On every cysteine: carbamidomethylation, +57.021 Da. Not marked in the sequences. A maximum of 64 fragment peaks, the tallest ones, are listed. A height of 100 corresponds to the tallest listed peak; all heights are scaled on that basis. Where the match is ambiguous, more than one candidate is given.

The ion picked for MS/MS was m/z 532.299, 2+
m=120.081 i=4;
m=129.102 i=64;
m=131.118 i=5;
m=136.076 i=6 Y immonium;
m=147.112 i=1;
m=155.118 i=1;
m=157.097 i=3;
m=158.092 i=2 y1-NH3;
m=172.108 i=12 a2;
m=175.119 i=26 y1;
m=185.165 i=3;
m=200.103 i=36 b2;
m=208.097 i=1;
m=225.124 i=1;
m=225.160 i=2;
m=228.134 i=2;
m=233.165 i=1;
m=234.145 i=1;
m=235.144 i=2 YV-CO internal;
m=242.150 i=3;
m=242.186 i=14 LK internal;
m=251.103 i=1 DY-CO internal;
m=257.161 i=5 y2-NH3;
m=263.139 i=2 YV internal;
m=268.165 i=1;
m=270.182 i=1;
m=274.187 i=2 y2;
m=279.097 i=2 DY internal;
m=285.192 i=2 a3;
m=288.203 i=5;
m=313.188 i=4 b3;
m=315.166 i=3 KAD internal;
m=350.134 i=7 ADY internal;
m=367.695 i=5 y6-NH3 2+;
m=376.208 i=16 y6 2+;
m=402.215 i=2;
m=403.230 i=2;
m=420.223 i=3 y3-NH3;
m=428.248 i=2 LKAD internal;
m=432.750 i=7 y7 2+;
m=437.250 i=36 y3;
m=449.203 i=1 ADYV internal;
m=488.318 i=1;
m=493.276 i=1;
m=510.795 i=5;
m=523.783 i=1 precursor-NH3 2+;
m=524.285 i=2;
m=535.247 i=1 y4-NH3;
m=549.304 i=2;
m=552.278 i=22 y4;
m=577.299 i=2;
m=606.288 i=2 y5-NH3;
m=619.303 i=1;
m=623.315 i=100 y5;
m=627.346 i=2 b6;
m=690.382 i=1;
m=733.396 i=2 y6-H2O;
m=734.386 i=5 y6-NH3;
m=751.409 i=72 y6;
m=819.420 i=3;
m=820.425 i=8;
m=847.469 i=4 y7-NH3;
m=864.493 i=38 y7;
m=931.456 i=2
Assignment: [Carbamyl]-GVLKADYVR, confident, 99%
Mods: carbamylation on the N-terminus
Elemental formula: C47H78N14O14
Calculated mass: 1062.5822 Da
Intensity explained: 77%
Protein: Myosin regulatory light chain 2, ventricular/cardiac muscle isoform (MYL2, P10916)
Protein positions: 112-120
Observed mass: 1062.583 Da

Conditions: The sample derives from Homo sapiens. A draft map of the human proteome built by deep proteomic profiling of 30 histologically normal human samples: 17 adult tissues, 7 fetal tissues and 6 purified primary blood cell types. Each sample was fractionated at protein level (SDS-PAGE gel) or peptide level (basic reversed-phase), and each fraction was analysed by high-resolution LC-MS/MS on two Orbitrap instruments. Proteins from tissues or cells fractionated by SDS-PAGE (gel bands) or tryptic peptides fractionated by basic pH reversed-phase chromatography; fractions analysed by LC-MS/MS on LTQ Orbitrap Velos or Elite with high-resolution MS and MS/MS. Experimental condition: clinical group: histologically normal; time: fetal; material: heart; extract: basic reversed-phase peptide fractionation; method: basic reversed-phase fractionation, LTQ Orbitrap Elite; fraction: 20. Proteins were subjected to digestion with trypsin. Fragmentation method: HCD.